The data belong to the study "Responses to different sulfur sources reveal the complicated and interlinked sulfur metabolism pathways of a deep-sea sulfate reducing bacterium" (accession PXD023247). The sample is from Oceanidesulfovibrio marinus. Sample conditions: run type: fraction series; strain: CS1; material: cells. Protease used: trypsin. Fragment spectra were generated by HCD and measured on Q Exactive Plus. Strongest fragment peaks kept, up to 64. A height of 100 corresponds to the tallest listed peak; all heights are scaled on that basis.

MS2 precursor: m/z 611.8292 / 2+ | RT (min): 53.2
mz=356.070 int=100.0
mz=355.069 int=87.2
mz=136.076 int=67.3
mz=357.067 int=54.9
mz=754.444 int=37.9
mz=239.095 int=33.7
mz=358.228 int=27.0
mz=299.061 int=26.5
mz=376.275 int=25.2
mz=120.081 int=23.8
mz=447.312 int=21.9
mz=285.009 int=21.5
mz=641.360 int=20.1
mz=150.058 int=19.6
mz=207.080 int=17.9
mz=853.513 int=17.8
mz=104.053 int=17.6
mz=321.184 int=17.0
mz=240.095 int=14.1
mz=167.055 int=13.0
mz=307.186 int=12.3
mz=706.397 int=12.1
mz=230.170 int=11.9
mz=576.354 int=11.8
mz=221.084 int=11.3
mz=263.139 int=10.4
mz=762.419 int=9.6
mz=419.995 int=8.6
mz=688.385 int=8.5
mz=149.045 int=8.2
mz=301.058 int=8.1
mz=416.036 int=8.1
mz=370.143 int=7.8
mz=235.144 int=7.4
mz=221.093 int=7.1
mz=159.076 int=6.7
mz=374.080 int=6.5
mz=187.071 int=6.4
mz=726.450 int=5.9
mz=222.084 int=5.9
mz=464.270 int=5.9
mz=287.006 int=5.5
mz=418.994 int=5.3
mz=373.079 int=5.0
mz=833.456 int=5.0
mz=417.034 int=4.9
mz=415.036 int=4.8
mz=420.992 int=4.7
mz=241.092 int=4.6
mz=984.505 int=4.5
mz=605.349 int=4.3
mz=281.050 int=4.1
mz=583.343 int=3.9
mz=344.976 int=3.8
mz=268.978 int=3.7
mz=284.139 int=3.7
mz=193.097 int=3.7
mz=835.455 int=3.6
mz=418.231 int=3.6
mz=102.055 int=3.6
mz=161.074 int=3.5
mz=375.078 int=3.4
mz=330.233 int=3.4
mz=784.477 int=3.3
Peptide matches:
* (+229.16)-QPWIVYGM	0.98
Molecular formula: C56[13C]4H88N11[15N]O13S; Error: +1.6 ppm; Bonds covered: 6 of 7; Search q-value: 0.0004; Observed mass: 1221.644 Da; Specificity: one end was not made by the enzyme; Order taken from the database: P2-W3
What each peak is: 104.053: Imm-M, 136.076: Imm-Y, 150.058: y1+, 207.080: y2+, 230.170: whole tag, 330.233: a1+, 358.228: b1+, 370.143: y3+, 641.360: b3+, 726.450: a4+, 754.444: b4+, 853.513: b5+